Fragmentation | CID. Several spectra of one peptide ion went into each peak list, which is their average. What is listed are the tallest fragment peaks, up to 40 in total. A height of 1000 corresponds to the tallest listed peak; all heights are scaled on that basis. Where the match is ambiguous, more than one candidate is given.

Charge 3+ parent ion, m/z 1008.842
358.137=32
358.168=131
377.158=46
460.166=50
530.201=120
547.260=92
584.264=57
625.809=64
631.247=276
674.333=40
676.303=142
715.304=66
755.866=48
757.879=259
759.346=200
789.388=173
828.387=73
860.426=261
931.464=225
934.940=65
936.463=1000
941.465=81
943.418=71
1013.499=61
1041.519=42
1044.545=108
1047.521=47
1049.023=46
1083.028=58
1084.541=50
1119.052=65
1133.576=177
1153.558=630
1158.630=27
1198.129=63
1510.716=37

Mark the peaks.
- 377.158: y3+ +DDK
- 547.260: y5+ +GL
- 676.303: y6+ +E
- 789.388: y7+ +I
- 860.426: y8+ +A
- 931.464: y9+ +A
- 1044.545: y10+ +L
- 757.879: y14++
- 936.463: y17++ +PPY
- 1041.519: y19++ +PI
- 1133.576: y21++ +PS
- 530.201: b5+
- 631.247: b6+ +T
- 759.346: b7+ +K
- 943.418: b9+ +PS
- 1153.558: b11+ +PI
- 625.809: b12++ +P
- 674.333: b13++ +P
- 1510.716: b14+ +Y
- 755.866: b14++
- 1047.521: b19++
- 1083.028: b20++ +A
- 358.137: internal-PEM
- 358.168: internal-PPY
- 584.264: internal-PPYPE
- 715.304: internal-PPYPEM

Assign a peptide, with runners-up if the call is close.
(ac)-ATDEATKPSPIPPYPEMILAAIEGLDDK
Reliability: near certain